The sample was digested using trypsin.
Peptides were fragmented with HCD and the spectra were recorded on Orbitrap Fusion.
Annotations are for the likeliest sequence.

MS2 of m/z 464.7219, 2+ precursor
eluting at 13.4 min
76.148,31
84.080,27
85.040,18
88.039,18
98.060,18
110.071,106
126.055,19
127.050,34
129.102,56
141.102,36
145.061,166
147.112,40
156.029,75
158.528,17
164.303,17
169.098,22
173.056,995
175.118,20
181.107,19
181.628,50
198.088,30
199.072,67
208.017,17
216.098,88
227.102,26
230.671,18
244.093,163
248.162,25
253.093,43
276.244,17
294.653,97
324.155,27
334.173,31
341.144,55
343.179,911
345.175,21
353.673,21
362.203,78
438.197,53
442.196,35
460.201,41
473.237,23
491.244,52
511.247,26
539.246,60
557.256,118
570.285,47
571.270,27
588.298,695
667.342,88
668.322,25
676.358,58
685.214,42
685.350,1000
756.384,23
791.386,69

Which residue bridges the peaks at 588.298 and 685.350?
The observed gap, 97.052, agrees with the residue mass of proline (P), 97.053.

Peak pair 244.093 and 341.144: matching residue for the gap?
The residue matching the gap of 97.051 is proline (P), residue mass 97.053.

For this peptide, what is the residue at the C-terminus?
Lysine [K].

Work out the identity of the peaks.
147.112 (y1 +K) | 248.162 (y2 +T) | 362.203 (y3 +N) | 491.244 (y4 +E) | 588.298 (y5 +P) | 294.653 (y5(2+)) | 685.350 (y6 +P) | 343.179 (y6(2+)) | 756.384 (y7 +A) | 173.056 (b2 +DG) | 244.093 (b3 +A) | 341.144 (b4 +P) | 438.197 (b5 +P) | 129.102 (y1-H2O) | 345.175 (y3-NH3) | 473.237 (y4-H2O) | 570.285 (y5-H2O) | 571.270 (y5-NH3) | 667.342 (y6-H2O) | 668.322 (y6-NH3) | 334.173 (y6-H2O(2+)) | 88.039 (a1) | 145.061 (a2) | 216.098 (a3) | 141.102 (int. AP-CO) | 169.098 (int. AP) | 227.102 (int. PE) | 324.155 (int. PPE) | 539.246 (int. PPENT) | 84.080 (K-NH3 immonium)

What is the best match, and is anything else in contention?
DGAPPENTK
How sure: 99%

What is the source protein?
Nucleic acid-binding protein (MGN6.19, F4JXC2), residues 6 to 14 (shared; other genes: 5).

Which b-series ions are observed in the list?
b2, b3, b4 and b5.